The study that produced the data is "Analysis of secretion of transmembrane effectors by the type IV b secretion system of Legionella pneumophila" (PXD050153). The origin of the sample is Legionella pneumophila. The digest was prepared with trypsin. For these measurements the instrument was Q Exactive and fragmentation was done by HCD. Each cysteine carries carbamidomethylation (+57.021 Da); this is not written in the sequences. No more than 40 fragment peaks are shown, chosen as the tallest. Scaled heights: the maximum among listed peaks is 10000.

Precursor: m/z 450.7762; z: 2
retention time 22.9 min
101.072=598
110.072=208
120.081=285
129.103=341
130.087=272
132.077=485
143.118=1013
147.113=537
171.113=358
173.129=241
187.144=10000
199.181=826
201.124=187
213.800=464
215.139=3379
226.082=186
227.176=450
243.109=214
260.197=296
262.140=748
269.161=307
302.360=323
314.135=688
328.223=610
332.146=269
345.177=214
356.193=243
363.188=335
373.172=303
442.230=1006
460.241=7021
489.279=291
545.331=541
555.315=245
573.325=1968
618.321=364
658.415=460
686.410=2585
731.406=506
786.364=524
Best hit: TLIIPTDK
Probability: 99%
Modifications: none; Calculated monoisotopic mass: 899.5328 Da; Precursor mass error: +5.6 ppm; Explained intensity: 78%; Backbone bonds with an ion: 6 of 7; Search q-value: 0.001; Residues whose order the peaks leave open: T1-L2
Peak assignments:
| m/z | ion |
|---|---|
| 129.103 | y1-H2O |
| 130.087 | y1-NH3 |
| 147.113 | y1 |
| 187.144 | a2 |
| 199.181 | int LI-CO |
| 215.139 | b2 |
| 227.176 | int LI |
| 262.140 | y2 |
| 314.135 | int PTD |
| 328.223 | b3 |
| 345.177 | y3-H2O |
| 363.188 | y3 |
| 442.230 | y4-H2O |
| 460.241 | y4 |
| 555.315 | y5-H2O |
| 573.325 | y5 |
| 686.410 | y6 |